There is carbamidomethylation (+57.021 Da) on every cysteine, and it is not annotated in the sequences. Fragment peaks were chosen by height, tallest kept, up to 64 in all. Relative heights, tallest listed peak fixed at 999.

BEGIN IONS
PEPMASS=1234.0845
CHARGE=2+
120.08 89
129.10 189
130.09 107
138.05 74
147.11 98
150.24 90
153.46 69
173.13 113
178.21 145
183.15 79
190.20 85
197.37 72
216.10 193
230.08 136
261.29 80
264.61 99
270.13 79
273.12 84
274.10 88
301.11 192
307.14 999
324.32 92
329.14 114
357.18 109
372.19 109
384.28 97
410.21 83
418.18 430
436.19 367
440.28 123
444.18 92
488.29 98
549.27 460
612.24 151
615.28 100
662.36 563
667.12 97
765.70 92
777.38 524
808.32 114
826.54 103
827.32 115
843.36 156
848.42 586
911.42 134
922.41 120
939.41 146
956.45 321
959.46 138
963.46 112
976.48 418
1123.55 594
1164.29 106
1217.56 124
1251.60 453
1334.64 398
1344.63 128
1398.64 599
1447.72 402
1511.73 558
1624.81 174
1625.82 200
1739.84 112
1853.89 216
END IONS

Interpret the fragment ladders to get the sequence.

The precursor has m/z 1234.0845 and charge 2+, which gives a neutral mass of 2466.154 Da.

y series | from C-terminus | start H2O + H+ (19.018):
y1 147.11: +128.09 = K
y2 307.14: +160.03 = C(+57.02)
y3 436.19: +129.05 = E
y4 549.27: +113.08 = L/I
y5 662.36: +113.09 = L/I
y6 777.38: +115.02 = D
y7 848.42: +71.04 = A
y8 976.48: +128.06 = Q
y9 1123.55: +147.07 = F
y10 1251.60: +128.05 = Q
y11 1398.64: +147.04 = M(+15.99)
y12 1511.73: +113.09 = L/I
y13 1624.81: +113.08 = L/I
Delta (MH+ - last y): 842.35 = a gap, not read here

b series from the N-terminal end, starting value H+ (1.007):
b(n) 329.14: +328.13 = a gap, not read here
b(n) 615.28: +286.14 = a gap, not read here
b(n) 843.36: +228.08 = a mass that would fit M + P, or N + N
b(n) 956.45: +113.09 = L/I
b(n) 1344.63: +388.18 = a gap, not read here

Partial sequence: {328.13}{286.14}{228.08}LLM[Oxidation]QFQADLLECK. Leu and Ile weigh the same, so both are written L.

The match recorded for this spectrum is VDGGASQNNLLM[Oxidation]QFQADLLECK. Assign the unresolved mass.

328.13 = VDGG (calculated 328.138)
286.14 = ASQ (calculated 286.128)
228.08 = NN (calculated 228.086)
Total: 2466.152 Da calculated, 2466.154 Da from the precursor.

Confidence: 99%
Matched peaks: 120.08 -> Imm-F | 129.10 -> y1-H2O | 130.09 -> y1-NH3 | 147.11 -> y1 | 216.10 -> int SQ | 230.08 -> int DGG | 273.12 -> int GGAS | 301.11 -> int DGGA | 307.14 -> y2 | 329.14 -> b4 | 418.18 -> y3-H2O | 436.19 -> y3 | 444.18 -> int SQNN | 549.27 -> y4 | 615.28 -> b7 | 662.36 -> y5 | 777.38 -> y6 | 843.36 -> b9 | 848.42 -> y7 | 939.41 -> b10-NH3 | 956.45 -> b10 | 959.46 -> y8-NH3 | 976.48 -> y8 | 1123.55 -> y9 | 1251.60 -> y10 | 1334.64 -> y11-CH4SO | 1344.63 -> b13 | 1398.64 -> y11 | 1447.72 -> y12-CH4SO | 1511.73 -> y12 | 1624.81 -> y13 | 1625.82 -> y13 isotope